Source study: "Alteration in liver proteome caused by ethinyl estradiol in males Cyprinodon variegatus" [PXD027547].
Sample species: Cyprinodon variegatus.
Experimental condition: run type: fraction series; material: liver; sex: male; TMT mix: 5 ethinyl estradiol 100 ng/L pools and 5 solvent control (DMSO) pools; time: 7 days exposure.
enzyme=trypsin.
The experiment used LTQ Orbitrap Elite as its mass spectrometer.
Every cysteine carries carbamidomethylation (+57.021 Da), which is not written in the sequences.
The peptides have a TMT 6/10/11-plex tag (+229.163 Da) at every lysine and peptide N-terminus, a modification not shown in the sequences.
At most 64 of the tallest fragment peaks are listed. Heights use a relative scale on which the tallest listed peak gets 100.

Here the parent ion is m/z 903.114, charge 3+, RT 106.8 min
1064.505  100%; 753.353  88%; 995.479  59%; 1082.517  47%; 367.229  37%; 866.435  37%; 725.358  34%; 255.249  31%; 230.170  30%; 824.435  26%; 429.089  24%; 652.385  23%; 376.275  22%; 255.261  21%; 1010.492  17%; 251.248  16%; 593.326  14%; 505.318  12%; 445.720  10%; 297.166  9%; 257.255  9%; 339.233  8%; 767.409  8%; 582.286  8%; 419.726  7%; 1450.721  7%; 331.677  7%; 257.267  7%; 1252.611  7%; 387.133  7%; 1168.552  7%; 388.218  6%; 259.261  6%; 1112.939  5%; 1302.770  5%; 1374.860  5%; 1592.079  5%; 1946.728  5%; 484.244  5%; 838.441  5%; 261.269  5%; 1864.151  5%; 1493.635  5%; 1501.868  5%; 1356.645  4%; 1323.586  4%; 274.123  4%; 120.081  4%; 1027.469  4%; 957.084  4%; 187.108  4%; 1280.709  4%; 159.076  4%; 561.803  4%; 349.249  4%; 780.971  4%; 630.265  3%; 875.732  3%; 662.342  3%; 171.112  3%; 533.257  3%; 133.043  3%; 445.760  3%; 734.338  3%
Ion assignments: y1 +K = 376.275 | y2 +E = 505.318 | y3 +F = 652.385 | y4 +D = 767.409 | y5 +G = 824.435 | y7 +GE = 1010.492 | y9 +GT = 1168.552 | y11 +ST = 1356.645 | b1 +H = 367.229 | b3 +PE = 593.326 | b3(2+) = 297.166 | b4 +C = 753.353 | b5 +L = 866.435 | b6 +E = 995.479 | b7 +S = 1082.517 | b9 +VA = 1252.611 | b7-H2O = 1064.505 | b8-H2O(2+) = 582.286 | a1 = 339.233 | a4 = 725.358 | a5 = 838.441 | int(TG) = 159.076 | int(VA) = 171.112 | int(SV) = 187.108 | int(CL) = 274.123 | int(PEC) = 387.133 | immonium F = 120.081 | immonium C(cam) = 133.043 | intact tag = 230.170
Rank 1: HPECLESVAVSTGTGEGDFEK
Reliability: 99%
Not ruled out: n/a
Mods: only the fixed ones
Calculated monoisotopic mass: 2706.3213 Da
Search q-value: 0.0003
Protein match: GMP reductase (GMPR, A0A3Q2DZ84)
Position in protein: 92-112
Observed mass: 2706.320 Da
Stretches of unproven order: P2-E3, V8-A9, S11-T12, G13-T14, G15-E16